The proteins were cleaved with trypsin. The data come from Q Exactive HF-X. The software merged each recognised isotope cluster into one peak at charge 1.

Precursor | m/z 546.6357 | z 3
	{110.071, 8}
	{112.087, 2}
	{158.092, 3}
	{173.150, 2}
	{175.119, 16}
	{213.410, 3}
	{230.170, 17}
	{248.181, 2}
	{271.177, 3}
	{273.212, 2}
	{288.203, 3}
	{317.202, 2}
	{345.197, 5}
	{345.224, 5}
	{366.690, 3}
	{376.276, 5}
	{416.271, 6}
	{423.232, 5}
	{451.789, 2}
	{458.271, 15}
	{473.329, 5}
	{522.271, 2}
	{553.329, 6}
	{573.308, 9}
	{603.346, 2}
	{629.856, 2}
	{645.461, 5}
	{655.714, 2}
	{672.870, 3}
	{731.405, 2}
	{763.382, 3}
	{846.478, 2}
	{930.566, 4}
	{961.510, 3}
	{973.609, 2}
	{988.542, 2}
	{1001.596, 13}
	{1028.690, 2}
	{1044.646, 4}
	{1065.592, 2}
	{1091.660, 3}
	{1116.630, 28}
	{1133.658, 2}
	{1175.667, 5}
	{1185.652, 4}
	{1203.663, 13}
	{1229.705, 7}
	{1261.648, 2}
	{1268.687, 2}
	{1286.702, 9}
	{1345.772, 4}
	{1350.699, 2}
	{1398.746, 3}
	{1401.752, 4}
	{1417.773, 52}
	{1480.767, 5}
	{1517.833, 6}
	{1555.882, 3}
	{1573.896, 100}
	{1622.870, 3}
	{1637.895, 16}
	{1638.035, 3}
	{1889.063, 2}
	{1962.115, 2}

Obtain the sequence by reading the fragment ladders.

For the precursor at m/z 546.6357 in charge state 3+, the neutral mass is 1636.885 Da.

Stepping through the y ions from the C-terminus, beginning from water plus a proton (19.018):
y1 175.119: +156.101 = R
y2 288.203: +113.084 = L/I
y4 522.271: +234.068 = tentatively M(+15.99) + S, order unknown
y 1065.592: +543.321 = tentatively K(+229.16) + W, order unknown
What remains between the final y ion and the whole peptide (MH+)? 572.30 = a gap (residues unknown)

b series, read from the N-terminus, beginning at a proton (1.007):
b1 345.197: +344.190 = D with the terminal +229.16
b3 573.308: +228.111 = tentatively D + L/I, or E + V, or M + P, order unknown
b4 930.566: +357.258 = K(+229.16)
b5 1001.596: +71.030 = A
b6 1116.630: +115.034 = D
b7 1203.663: +87.033 = S
b8 1350.699: +147.036 = M(+15.99)
Gap from the last b ion to MH+ - H2O: 269.18 = tentatively L/I + R, order unknown

That gives [+229.1629]-D{228.111}K[+229.1629]ADSM[+15.9949]LR; these steps do not settle the rest. Leu and Ile weigh the same, so both are written L.

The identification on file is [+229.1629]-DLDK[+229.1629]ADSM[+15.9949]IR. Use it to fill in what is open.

The gap of 228.111 is LD, calculated 228.111.
Its calculated mass is 1636.886 Da, and the precursor gives 1636.885.

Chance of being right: 99%
Ion assignments: 175.119: y1 | 288.203: y2 | 522.271: y4 | 1065.592: y7 | 345.197: b1 | 573.308: b3 | 930.566: b4 | 1001.596: b5 | 1116.630: b6 | 1203.663: b7 | 1350.699: b8 | 158.092: y1-NH3 | 271.177: y2-NH3 | 458.271: y4-CH4SO | 1229.705: y9-CH4SO | 1185.652: b7-H2O | 1286.702: b8-CH4SO | 317.202: a1 | 973.609: a5 | 1175.667: a7 | 1637.895: prec | 112.087: immonium R-NH3 | 230.170: cleaved tag